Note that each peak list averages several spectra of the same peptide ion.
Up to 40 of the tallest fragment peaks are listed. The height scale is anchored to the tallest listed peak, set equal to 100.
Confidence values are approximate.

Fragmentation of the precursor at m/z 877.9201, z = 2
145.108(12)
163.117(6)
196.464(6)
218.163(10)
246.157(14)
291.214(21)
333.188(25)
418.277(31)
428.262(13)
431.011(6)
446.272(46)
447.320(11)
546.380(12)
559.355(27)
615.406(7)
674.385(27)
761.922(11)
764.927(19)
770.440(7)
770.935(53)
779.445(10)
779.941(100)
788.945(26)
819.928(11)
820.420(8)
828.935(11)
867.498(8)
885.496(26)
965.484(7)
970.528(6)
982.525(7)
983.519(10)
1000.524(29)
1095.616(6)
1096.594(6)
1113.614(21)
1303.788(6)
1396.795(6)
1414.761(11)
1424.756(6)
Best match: (itraq4)-TSIIDS(ph)NSS(ph)VRK(itraq4)
Confidence: 60%
Close rivals: (itraq4)-TSIIDSNS(ph)S(ph)VRK(itraq4) (confidence 30%)
The peaks do not settle the modification site.
Identified fragments, taking the likeliest candidate: 446.272 [b3+] | 418.277 [a3+] | 559.355 [b4+] | 674.385 [b5+] | 333.188 [b2+] | 291.214 [y1+] | 246.157 [b1+] | 428.262 [b3-H2O+] | 145.108 [intact tag] | 546.380 [y3+] | 447.320 [y2+] | 828.935 [p-H3PO4++] | 218.163 [a1+] | 615.406 [y4-H3PO4+]

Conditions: The sample originates from Plasmodium falciparum. Tandem mass spectra were obtained by HCD.